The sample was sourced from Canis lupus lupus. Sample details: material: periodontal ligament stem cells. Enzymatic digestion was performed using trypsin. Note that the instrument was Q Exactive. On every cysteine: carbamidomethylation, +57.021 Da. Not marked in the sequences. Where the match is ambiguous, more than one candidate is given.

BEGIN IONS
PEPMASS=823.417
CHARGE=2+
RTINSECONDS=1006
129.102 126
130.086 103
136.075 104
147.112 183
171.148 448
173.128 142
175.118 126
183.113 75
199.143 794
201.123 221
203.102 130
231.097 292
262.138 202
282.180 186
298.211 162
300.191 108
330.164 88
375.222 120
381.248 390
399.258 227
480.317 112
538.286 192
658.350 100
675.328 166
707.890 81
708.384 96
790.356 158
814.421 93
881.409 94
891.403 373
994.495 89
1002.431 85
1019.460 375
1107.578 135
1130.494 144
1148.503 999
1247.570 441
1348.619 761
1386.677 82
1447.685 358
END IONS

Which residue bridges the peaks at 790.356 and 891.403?
A difference of 101.047 is observed; it matches threonine (T), residue mass 101.048.

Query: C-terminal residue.
Arginine, symbol R.

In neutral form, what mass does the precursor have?
Neutral mass = 2 × (m/z − 1.00728) = 1644.819 Da.

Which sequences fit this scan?
VVVTVEQTDEELER [near certain, 99%]

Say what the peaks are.
175.118,y1+
675.328,y5+
790.356,y6+
891.403,y7+
1019.460,y8+
1148.503,y9+
1247.570,y10+
1348.619,y11+
1447.685,y12+
199.143,b2+
298.211,b3+
399.258,b4+
1002.431,y8-NH3+
1130.494,y9-H2O+
381.248,b4-H2O+
480.317,b5-H2O+
171.148,a2+
173.128,internal VT-CO
183.113,internal VT-H2O
201.123,internal VT
282.180,internal VVT-H2O
300.191,internal VVT
Likely also present: TEVSNNHVLIYLDK (2+, m/z 822.93): y1+ 147.112, b2+ 231.097, y2+ 262.138, b3+ 330.164, y3+ 375.222, y4+ 538.286, b8+ 881.409, b9+ 994.495, b10+ 1107.578